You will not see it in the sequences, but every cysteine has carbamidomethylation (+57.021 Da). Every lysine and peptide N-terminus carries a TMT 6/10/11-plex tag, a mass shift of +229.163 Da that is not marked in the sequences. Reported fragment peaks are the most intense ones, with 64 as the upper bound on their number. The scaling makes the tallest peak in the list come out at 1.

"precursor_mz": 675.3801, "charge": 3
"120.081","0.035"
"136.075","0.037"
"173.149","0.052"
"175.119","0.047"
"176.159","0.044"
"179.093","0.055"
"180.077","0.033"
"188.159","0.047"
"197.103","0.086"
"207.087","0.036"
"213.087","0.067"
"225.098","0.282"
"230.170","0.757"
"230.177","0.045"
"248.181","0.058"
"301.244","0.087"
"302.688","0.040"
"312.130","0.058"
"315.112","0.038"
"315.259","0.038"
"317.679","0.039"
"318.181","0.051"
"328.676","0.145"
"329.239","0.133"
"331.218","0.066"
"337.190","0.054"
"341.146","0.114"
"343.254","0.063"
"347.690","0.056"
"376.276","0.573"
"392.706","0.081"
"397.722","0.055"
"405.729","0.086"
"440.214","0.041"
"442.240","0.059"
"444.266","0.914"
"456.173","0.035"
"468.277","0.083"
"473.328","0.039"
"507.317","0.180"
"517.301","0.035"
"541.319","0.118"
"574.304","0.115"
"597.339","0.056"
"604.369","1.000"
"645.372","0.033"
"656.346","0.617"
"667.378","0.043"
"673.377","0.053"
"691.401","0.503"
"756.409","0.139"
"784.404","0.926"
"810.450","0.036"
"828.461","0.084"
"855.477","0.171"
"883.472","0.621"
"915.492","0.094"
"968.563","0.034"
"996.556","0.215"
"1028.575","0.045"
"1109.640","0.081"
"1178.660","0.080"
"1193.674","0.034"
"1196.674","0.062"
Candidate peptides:
#1 VDPDQVILSHSPMK, confident, 99%
Molecular formula: C84[13C]8H152N20[15N]2O26S
Calculated monoisotopic mass: 2023.1178 Da
Mass error: +0.3 ppm
Matched intensity: 83%
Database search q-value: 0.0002
Protein match: Haloacid dehalogenase like hydrolase domain containing 5 (Hdhd5, D3ZQB6)
Species: Rattus norvegicus
Neutral mass: 2023.118 Da
What each peak is: internal SH-28 (197.103), internal SH-18 (207.087), internal DP (213.087), internal SH (225.098), cleaved tag (230.170), a(1) (301.244), y(3)^2 (302.688), internal SHS (312.130), b(1) (329.239), internal PDQ (341.146), y(1) (376.276), y(5)-18^2 (405.729), internal PDQV (440.214), b(2) (444.266), internal DPDQ (456.173), y(2) (507.317), b(3) (541.319), y(3) (604.369), b(4) (656.346), y(4) (691.401), a(5) (756.409), b(5) (784.404), y(5)-18 (810.450), y(5) (828.461), a(6) (855.477), b(6) (883.472), y(6) (915.492), a(7) (968.563), b(7) (996.556), y(7) (1028.575), b(8) (1109.640), b(9)-18 (1178.660), b(9) (1196.674)

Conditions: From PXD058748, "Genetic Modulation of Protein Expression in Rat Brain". The sample is from Rattus norvegicus. Sample conditions: material: whole brain. Digestion enzyme: trypsin. Tandem mass spectra were obtained on Orbitrap Fusion by means of HCD fragmentation.